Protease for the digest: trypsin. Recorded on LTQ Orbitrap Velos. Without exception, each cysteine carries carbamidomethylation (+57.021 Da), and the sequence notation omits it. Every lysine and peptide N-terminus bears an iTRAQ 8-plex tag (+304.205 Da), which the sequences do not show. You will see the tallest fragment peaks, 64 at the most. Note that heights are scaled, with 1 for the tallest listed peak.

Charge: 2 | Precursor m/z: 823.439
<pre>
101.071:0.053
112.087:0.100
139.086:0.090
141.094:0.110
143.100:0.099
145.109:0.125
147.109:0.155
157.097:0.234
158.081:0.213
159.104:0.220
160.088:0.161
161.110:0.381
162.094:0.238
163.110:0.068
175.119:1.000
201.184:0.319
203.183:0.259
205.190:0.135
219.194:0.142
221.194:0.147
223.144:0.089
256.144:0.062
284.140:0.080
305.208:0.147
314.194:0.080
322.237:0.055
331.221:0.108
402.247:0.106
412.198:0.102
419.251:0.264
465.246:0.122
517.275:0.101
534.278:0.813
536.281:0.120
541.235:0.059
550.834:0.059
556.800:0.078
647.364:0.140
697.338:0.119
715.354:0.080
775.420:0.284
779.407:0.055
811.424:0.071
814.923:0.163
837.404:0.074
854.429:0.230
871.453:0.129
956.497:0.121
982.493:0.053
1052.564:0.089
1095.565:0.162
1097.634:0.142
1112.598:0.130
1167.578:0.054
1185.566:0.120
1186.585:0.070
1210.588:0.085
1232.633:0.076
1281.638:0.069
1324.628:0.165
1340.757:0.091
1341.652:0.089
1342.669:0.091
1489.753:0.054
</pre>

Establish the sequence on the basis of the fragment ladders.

Precursor (2+) at m/z 823.439: neutral mass 1644.863 Da.

y ions: C-terminus first, starting mass water plus a proton (19.018):
y1 175.119: +156.101 = R
y2 331.221: +156.102 = R
y? 871.453: +540.232 = an unresolved gap
y? 1112.598: +241.145 = a gap consistent with L/I + Q
MH+ exceeds the last y ion by 533.27, corresponding to a gap consistent with D + N, after taking off the terminal +304.21

Reading the b ions from the N-terminus, with a proton (1.007) as the start:
b1 419.251: +418.244 = N with the terminal +304.21
b2 534.278: +115.027 = D
b3 647.364: +113.086 = L/I
b4 775.420: +128.056 = Q

Together the steps give NDLQ[540.232]RR, with each open stretch written as its mass. L = Leu or Ile.

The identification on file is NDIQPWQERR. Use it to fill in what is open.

540.232 Da is PWQE, whose residues add up to 540.233.
Total: 1644.864 Da calculated, 1644.863 Da from the precursor.

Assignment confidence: 99%
Ion assignments: 101.071 = immonium Q, 112.087 = immonium R-NH3, 175.119 = y1, 314.194 = y2-NH3, 331.221 = y2, 412.198 = internal QPW, 419.251 = b1, 534.278 = b2, 541.235 = internal PWQE, 556.800 = y8^2, 647.364 = b3, 697.338 = internal PWQER, 775.420 = b4, 814.923 = prec-NH3^2, 854.429 = y6-NH3, 871.453 = y6, 982.493 = y7-NH3, 1095.565 = y8-NH3, 1112.598 = y8, 1210.588 = y9-NH3